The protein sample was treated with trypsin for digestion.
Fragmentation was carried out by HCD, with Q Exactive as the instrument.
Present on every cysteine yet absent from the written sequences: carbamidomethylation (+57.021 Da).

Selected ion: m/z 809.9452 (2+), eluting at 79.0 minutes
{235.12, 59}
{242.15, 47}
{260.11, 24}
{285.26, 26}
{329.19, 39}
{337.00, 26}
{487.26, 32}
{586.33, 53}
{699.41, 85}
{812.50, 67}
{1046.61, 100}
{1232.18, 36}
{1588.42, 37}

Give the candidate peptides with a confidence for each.
1. LQMEAPHIIVGTPGR, 99%

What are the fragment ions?
235.12 internal PH, 242.15 b2, 329.19 y3, 487.26 y5, 586.33 y6, 699.41 y7, 812.50 y8, 1046.61 y10

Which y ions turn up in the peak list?
y3, y5, y6, y7, y8 and y10.